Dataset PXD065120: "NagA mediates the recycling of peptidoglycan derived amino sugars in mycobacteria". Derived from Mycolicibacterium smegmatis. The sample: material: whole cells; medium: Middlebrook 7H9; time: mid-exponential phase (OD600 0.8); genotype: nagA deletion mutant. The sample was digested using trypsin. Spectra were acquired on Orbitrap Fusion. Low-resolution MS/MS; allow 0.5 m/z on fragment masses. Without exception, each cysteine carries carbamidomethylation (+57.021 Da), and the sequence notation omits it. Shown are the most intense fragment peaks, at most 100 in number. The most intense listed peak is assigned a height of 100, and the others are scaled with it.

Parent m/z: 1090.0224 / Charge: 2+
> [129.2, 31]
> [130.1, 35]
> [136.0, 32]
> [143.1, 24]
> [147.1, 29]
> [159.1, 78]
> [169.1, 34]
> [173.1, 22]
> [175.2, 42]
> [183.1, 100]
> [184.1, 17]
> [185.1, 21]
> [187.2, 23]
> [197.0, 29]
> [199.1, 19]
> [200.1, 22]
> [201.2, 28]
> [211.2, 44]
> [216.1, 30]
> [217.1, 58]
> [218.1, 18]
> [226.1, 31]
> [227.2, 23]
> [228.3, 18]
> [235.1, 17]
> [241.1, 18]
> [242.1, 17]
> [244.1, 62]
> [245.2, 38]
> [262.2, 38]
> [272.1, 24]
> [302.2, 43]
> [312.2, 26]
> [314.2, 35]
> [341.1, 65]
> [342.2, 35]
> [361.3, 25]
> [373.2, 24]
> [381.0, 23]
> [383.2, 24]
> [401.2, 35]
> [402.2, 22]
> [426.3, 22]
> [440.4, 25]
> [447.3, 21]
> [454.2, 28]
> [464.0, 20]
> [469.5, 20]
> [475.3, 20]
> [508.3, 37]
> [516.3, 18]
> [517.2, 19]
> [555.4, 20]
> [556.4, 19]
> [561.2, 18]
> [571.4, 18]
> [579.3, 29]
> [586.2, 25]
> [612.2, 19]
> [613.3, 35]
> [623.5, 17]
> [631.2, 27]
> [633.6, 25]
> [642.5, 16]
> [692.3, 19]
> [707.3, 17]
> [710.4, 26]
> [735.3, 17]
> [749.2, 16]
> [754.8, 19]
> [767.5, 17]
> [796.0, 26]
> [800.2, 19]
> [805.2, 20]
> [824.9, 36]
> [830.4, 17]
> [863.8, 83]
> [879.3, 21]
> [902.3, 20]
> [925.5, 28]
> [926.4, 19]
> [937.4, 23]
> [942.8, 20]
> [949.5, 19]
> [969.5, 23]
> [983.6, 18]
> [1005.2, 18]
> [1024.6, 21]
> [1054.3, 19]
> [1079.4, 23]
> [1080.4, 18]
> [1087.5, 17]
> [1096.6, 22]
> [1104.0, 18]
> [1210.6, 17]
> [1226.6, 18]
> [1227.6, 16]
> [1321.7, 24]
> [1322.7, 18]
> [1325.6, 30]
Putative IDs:
1. DGAPLPFGVDDAVTNMAFVDK: 99%
Formula: C97H147N23O32S
Calculated mass: 2178.0303 Da
Bonds covered: 14 of 20
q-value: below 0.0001
Species: Mycolicibacterium smegmatis
Neutral mass: 2178.030 Da
Order taken from the database: D1-G2, P6-V9, D11-A12, T14-N15
Peak annotations: 129.2 y1-H2O, 130.1 y1-NH3, 147.1 y1, 173.1 b2, 216.1 a3, 226.1 b3-H2O, 244.1 b3, 262.2 y2, 341.1 b4, 361.3 y3, 426.3 a5, 454.2 b5, 508.3 y4, 579.3 y5, 710.4 y6, 863.8 y16^2, 925.5 y8, 926.4 y8 isotope, 969.5 b10, 1024.6 y9, 1210.6 y11, 1325.6 y12